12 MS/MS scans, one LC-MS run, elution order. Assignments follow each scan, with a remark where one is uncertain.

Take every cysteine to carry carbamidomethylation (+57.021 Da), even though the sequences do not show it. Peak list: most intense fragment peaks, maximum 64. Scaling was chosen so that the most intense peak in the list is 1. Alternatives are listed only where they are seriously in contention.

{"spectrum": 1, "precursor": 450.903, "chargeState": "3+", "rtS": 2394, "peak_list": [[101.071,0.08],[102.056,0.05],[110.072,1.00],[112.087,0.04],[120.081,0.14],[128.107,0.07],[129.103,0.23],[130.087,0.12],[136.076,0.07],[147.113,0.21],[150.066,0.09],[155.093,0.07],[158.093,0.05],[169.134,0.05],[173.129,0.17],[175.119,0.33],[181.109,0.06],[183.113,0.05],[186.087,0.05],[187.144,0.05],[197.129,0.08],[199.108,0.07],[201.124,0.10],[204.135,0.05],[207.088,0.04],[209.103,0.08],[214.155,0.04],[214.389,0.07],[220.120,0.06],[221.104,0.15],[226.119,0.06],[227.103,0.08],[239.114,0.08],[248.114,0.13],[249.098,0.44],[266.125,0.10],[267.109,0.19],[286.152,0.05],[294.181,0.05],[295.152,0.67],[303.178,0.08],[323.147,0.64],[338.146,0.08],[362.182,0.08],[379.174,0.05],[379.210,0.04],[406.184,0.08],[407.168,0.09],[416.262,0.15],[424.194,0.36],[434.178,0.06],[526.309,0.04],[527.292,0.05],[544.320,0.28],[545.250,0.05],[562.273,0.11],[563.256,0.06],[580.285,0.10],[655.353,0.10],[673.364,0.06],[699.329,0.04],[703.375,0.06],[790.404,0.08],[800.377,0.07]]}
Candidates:
  QHLSNPEQIQR as its M+1 isotope: 99%
Annotated peaks: a1 = 101.071, imm E = 102.056, imm H = 110.072, imm R-NH3 = 112.087, y1-NH3 = 158.093, y1 = 175.119, b2-H2O = 248.114, b2-NH3 = 249.098, b2 = 266.125, y2-NH3 = 286.152, y2 = 303.178, b3-NH3 = 362.182, b3 = 379.210, y3 = 416.262, y4-H2O = 526.309, y4-NH3 = 527.292, y4 = 544.320, b5-H2O = 562.273, b5-NH3 = 563.256, b5 = 580.285, y5-H2O = 655.353, y5 = 673.364

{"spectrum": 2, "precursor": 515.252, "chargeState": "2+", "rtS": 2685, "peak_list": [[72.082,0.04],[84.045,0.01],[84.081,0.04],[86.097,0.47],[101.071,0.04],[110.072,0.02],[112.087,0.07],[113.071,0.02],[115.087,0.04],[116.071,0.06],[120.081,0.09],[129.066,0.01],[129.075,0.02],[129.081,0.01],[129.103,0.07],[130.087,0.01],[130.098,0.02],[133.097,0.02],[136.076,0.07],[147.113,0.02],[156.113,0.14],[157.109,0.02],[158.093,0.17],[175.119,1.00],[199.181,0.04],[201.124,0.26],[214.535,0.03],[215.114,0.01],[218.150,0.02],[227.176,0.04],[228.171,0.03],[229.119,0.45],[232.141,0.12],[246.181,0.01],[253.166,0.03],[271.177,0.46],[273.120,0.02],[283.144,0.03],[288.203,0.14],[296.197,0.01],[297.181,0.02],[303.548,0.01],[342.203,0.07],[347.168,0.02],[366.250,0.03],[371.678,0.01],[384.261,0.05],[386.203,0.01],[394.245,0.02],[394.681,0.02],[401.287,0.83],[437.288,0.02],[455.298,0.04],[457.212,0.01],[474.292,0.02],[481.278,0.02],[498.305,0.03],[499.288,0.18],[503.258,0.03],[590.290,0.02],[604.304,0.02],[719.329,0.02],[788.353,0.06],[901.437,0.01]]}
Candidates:
  GALDT[-18.0106]SGVDGR: 45%
  GALD[-18.0106]TSGVDGR: 40%
The doubt is over which residue is modified.
Annotated peaks, taking the likeliest candidate: imm V = 72.082, imm L/I = 86.097, a2 = 101.071, imm R-NH3 = 112.087, b2 = 129.066, y1-H2O = 157.109, y1-NH3 = 158.093, y1 = 175.119, y2-NH3 = 215.114, y2 = 232.141, y3 = 347.168, y8++ = 394.681, y5 = 503.258, y6 = 590.290, y8 = 788.353, y9 = 901.437

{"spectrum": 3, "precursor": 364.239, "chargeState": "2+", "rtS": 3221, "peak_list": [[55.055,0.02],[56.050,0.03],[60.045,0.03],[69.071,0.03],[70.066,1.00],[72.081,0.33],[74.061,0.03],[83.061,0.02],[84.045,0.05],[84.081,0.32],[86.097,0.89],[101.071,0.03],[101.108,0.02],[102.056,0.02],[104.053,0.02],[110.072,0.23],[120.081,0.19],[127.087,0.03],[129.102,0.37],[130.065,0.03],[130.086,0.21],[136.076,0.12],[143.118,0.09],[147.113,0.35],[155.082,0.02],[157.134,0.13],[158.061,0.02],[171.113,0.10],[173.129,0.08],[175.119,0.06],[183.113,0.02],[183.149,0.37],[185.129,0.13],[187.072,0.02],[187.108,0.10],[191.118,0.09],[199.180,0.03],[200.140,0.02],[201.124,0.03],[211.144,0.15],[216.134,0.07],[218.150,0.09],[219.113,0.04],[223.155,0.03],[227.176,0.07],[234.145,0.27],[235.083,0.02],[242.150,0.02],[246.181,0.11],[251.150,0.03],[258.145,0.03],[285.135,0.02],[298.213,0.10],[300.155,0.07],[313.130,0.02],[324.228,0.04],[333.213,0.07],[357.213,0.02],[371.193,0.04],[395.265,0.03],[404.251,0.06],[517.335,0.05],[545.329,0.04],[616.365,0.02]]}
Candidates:
  PLLAVSK: 95%
Annotated peaks: imm S = 60.045, imm P = 70.066, imm V = 72.081, imm K-NH3 = 84.081, imm L/I = 86.097, imm K = 101.108, y1-H2O = 129.102, y1-NH3 = 130.086, int(AV-CO) = 143.118, y1 = 147.113, int(LA-CO) = 157.134, int(AV) = 171.113, a2 = 183.149, int(LA) = 185.129, int(VS) = 187.108, int(LL-CO) = 199.180, b2 = 211.144, y2-H2O = 216.134, int(LL) = 227.176, y2 = 234.145, int(AVS) = 258.145, int(LLA) = 298.213, b3 = 324.228, y3 = 333.213, b4 = 395.265, y4 = 404.251, y5 = 517.335

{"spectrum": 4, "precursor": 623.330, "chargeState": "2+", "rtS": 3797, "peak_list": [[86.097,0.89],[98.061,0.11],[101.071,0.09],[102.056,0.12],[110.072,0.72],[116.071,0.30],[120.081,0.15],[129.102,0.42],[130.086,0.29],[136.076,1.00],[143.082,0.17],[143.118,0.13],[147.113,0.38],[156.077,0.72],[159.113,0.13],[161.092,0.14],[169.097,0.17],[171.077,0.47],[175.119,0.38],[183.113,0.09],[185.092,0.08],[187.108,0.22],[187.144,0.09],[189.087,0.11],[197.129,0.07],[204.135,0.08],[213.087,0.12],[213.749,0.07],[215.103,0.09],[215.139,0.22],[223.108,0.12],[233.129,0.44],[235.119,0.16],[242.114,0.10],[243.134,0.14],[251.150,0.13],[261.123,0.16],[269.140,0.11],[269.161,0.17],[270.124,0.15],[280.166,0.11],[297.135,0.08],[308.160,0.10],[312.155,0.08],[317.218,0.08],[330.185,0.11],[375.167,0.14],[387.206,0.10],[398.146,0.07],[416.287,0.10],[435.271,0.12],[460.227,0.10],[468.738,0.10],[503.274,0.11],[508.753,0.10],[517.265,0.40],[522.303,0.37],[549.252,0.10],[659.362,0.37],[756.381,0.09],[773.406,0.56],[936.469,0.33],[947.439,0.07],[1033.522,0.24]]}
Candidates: no confident match

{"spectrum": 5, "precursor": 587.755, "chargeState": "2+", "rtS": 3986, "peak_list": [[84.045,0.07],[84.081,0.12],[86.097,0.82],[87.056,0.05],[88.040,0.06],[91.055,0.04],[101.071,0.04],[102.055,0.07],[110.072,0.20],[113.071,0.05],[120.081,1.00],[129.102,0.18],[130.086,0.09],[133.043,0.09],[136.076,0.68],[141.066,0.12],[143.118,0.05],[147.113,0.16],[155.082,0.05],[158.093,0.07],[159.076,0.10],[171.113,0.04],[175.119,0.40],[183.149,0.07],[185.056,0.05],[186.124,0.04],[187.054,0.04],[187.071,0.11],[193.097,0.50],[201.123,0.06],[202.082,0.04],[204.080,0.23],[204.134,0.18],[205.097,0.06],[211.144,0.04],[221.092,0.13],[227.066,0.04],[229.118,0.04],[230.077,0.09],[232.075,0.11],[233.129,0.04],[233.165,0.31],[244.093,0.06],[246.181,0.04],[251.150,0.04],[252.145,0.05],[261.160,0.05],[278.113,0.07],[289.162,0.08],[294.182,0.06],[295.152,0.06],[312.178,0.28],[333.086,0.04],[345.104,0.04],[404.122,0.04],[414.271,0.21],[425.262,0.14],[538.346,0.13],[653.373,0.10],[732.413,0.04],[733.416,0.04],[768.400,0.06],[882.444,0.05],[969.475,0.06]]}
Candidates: unknown

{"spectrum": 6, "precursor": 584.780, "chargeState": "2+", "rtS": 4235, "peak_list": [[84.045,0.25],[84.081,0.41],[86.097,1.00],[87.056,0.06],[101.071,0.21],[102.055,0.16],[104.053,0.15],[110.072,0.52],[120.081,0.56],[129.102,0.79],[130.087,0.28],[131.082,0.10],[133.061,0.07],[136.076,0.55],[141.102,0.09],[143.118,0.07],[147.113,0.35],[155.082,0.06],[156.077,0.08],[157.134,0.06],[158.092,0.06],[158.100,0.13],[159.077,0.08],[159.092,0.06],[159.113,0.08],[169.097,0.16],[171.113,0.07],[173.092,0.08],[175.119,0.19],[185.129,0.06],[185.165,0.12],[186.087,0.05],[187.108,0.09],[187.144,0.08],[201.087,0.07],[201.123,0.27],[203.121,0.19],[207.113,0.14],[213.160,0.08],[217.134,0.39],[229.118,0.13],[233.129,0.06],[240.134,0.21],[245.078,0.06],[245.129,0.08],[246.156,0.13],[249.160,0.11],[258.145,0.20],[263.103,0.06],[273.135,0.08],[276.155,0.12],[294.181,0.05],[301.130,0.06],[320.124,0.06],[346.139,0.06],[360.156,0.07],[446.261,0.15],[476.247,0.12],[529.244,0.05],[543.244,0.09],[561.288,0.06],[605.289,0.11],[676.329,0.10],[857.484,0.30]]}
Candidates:
  PFDTFDGIEK: 99%
Annotated peaks: imm E-H2O = 84.045, imm K-NH3 = 84.081, imm L/I = 86.097, imm E = 102.055, imm F = 120.081, y1-H2O = 129.102, y1-NH3 = 130.087, y1 = 147.113, a2 = 217.134, b2 = 245.129, y2-H2O = 258.145, y2 = 276.155, int(FDG) = 320.124, b3 = 360.156, y4 = 446.261, y5 = 561.288

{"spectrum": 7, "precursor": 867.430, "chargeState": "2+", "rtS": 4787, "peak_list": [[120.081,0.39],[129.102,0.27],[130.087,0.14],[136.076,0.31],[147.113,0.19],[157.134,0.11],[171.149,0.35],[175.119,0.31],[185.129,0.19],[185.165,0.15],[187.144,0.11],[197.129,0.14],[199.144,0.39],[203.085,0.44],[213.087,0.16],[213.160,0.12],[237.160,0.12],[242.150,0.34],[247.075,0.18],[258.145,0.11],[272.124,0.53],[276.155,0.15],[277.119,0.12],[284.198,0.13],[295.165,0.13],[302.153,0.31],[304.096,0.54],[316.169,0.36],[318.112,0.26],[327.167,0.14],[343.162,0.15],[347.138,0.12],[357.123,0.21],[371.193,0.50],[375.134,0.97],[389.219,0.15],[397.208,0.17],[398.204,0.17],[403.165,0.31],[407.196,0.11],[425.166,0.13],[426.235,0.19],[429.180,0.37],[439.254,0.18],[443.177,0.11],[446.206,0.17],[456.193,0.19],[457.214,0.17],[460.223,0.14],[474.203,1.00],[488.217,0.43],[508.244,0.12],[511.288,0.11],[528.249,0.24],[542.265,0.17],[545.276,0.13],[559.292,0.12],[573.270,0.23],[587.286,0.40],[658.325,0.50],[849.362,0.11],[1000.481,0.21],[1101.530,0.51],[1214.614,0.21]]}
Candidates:
  GALFMITGAVDHSTGTR: 80%
Annotated peaks: imm F = 120.081, y1 = 175.119, b3 = 242.150, b4 = 389.219, y11-H2O++ = 542.265, y6 = 658.325, y10 = 1000.481, y11 = 1101.530, y12 = 1214.614

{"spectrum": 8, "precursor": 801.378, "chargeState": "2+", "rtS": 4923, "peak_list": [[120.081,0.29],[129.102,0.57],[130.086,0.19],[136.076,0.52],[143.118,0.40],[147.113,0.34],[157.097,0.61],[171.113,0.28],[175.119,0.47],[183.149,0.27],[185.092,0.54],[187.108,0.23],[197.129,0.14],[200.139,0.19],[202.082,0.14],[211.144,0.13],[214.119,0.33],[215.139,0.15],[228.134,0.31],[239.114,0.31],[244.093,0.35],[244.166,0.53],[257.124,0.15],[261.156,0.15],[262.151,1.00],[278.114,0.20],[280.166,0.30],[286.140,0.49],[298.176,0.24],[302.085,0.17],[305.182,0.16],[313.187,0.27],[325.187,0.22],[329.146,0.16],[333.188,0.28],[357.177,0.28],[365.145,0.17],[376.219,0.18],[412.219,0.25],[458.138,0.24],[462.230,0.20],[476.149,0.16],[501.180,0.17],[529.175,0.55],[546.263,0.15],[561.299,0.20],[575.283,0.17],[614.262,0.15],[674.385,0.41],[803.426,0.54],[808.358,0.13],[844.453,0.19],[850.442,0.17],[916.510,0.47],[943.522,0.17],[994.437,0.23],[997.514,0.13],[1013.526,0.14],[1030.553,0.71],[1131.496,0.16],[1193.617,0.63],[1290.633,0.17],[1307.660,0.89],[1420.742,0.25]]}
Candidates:
  ENLIHWFDENQR as its M+1 isotope: 85%
Annotated peaks: imm F = 120.081, y1 = 175.119, b2 = 244.093, b3 = 357.177, y4 = 546.263, y6 = 808.358, y7 = 994.437, y8 = 1131.496

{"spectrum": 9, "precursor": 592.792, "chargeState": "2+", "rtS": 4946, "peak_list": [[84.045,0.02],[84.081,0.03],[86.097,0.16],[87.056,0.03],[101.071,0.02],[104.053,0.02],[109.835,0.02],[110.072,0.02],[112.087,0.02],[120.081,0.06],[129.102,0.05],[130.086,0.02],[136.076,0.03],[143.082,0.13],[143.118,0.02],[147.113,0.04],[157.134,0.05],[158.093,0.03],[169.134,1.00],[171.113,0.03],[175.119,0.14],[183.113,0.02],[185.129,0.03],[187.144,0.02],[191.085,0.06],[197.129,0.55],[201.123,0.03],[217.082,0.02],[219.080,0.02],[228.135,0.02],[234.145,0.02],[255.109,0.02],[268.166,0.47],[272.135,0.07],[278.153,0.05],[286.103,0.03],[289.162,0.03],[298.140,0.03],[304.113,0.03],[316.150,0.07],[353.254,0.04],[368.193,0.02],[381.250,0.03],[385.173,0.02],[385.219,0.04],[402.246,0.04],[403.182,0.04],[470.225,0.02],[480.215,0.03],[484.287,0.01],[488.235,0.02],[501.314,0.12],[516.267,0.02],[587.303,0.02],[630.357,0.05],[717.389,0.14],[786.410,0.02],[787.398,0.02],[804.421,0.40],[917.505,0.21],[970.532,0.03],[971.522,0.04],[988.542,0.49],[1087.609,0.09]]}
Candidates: unidentified

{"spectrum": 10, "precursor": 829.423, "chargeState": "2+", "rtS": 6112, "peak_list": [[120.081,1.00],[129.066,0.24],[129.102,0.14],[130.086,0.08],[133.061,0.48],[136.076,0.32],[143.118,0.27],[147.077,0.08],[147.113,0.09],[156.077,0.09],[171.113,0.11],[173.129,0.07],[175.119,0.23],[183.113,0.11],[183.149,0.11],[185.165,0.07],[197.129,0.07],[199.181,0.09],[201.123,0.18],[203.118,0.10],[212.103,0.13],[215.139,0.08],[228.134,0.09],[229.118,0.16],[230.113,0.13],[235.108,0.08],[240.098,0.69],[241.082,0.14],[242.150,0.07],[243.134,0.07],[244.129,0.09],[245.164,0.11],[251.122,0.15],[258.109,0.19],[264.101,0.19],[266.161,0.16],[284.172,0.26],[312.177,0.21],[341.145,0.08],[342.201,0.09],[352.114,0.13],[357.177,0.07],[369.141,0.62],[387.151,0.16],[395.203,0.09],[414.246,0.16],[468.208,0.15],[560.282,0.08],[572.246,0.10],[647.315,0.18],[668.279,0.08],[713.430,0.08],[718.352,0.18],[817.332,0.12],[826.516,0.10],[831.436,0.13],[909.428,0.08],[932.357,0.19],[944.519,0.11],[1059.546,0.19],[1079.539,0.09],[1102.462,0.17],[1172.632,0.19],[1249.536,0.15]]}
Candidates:
  EQEVIDLLASFEHK: 99%
Annotated peaks: imm F = 120.081, y1-H2O = 129.102, y1-NH3 = 130.086, y1 = 147.113, int(EV-CO) = 201.123, int(EV) = 229.118, a2 = 230.113, int(SF) = 235.108, b2-H2O = 240.098, b2-NH3 = 241.082, b2 = 258.109, y2-H2O = 266.161, y2 = 284.172, int(EVI) = 342.201, int(QEV) = 357.177, b3-H2O = 369.141, b3 = 387.151, y3-H2O = 395.203, b4-H2O = 468.208, y4 = 560.282, y5 = 647.315, y6 = 718.352, y7 = 831.436, y8 = 944.519, y9 = 1059.546, y10 = 1172.632

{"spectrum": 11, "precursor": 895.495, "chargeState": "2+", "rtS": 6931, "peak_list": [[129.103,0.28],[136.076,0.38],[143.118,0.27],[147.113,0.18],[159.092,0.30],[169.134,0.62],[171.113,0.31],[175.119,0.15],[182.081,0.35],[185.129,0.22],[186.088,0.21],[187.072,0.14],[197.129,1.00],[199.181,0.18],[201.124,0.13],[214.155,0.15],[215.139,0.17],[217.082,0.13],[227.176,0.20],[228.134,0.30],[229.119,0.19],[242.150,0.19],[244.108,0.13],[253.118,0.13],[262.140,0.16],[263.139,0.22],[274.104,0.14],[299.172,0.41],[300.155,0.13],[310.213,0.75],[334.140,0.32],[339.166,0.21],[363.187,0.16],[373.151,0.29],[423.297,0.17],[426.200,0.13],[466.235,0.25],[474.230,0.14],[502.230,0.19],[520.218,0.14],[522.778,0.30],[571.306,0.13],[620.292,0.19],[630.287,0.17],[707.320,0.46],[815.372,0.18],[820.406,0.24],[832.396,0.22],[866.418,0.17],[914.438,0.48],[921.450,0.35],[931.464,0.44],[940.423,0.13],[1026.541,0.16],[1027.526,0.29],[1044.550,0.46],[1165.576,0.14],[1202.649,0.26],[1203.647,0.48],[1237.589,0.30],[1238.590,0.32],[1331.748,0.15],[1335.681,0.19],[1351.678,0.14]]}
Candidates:
  QLNYQGQVLPVLIAAY: 90%
Annotated peaks: imm Y = 136.076, y1 = 182.081, a2 = 214.155, b2 = 242.150, y2 = 253.118, int(VLP) = 310.213, b3-NH3 = 339.166, int(LPVL) = 423.297, b4-NH3 = 502.230, b5-NH3 = 630.287, b7-NH3 = 815.372, b7 = 832.396, b8-NH3 = 914.438, b8 = 931.464, b9-H2O = 1026.541, b9-NH3 = 1027.526, b9 = 1044.550

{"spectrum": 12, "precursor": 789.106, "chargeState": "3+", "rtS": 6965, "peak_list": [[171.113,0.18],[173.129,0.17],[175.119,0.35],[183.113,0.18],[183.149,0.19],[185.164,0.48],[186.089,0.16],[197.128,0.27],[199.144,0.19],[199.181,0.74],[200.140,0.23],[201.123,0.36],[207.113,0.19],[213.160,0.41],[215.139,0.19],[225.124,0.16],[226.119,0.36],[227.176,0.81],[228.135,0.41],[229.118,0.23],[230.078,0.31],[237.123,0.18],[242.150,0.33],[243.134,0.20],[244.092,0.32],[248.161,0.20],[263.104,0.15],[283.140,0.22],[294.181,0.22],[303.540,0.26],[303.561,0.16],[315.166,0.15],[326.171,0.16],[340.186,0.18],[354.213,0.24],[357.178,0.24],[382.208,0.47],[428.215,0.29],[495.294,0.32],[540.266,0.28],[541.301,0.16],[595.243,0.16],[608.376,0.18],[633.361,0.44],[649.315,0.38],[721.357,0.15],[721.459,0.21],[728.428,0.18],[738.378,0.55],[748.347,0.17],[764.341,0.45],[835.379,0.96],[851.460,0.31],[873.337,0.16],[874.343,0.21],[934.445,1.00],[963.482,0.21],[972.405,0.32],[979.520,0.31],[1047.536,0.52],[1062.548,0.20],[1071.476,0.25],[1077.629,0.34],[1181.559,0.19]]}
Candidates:
  ILIPQGVINELQIVADSNDSVK: 90%
Annotated peaks: a2 = 199.181, b2 = 227.176, int(PQG) = 283.140, int(INE) = 357.178, int(PQGV) = 382.208, int(PQGVI) = 495.294, y6 = 649.315, b7 = 721.459, y7 = 764.341, y8 = 835.379, y9 = 934.445, y10 = 1047.536, b10 = 1077.629

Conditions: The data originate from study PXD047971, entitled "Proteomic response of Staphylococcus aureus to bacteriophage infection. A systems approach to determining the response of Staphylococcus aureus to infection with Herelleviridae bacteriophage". The analysed material came from Staphylococcus aureus. Cells were lysed with lysostaphin and deoxycholate, reduced with TCEP, alkylated with chloroacetamide, precipitated with chloroform-methanol, digested with trypsin and desalted on C18. Analysis was by nanoLC reversed-phase C18 on a Q Exactive HF-X with nano-ESI. Recorded for this sample: strain: SA191REV (sequence type 239); material: cells; medium: LB. For digestion, trypsin was used.